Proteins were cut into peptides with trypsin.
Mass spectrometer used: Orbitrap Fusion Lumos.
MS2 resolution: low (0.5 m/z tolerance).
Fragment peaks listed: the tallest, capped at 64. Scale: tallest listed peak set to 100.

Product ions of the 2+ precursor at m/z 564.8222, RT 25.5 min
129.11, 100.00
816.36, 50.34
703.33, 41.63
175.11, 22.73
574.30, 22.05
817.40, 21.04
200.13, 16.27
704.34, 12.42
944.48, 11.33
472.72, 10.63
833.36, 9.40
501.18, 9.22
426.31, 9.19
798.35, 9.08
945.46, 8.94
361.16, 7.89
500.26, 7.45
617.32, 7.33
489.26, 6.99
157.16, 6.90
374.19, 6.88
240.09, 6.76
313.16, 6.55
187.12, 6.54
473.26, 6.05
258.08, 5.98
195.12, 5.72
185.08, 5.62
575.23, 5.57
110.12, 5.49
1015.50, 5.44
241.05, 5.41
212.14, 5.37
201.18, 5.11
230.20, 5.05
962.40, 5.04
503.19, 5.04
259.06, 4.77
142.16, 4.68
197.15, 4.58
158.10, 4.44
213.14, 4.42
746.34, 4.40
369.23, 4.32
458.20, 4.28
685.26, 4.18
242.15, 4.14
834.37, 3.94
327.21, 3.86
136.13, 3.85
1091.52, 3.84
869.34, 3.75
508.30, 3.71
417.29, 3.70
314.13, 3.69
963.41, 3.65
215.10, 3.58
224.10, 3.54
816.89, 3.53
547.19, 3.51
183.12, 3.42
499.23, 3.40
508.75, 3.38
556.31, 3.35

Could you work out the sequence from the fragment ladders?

Converting the precursor at m/z 564.8222 (2+) to neutral mass gives 1127.630 Da.

y ladder, starting at 19.018 for water plus a proton, read from the C-terminus:
y1 175.11: +156.09 = R
y3 374.19: +199.08 = perhaps A + K/Q (order unknown)
y4 503.19: +129.00 = E
y5 574.30: +71.11 = A
y6 703.33: +129.03 = E
y7 816.36: +113.03 = L/I
y8 944.48: +128.12 = K/Q
y9 1015.50: +71.02 = A
Difference between MH+ and the last y ion: 113.14 = L/I

b ladder as read from the N-terminus, with a proton (1.007) as the base:
b2 185.08: +184.07 = perhaps A + L/I, or P + S (order unknown)
b3 313.16: +128.08 = K/Q
b4 426.31: +113.15 = L/I

Partial sequence: LA(K/Q)LEAE[199.08]R. Leu and Ile weigh the same, so both are written L.

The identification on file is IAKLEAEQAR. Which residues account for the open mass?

QA accounts for the 199.08 gap (calc. 199.096).
Total: 1127.630 Da calculated, 1127.630 Da from the precursor.

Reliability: 0.99
Peaks accounted for:
816.36	y7
703.33	y6
175.11	y1
574.30	y5
704.34	y6 isotope
944.48	y8
472.72	y8++
426.31	b4
798.35	y7-H2O
374.19	y3
313.16	b3
185.08	b2
575.23	y5 isotope
1015.50	y9
503.19	y4
685.26	y6-H2O
508.30	y9++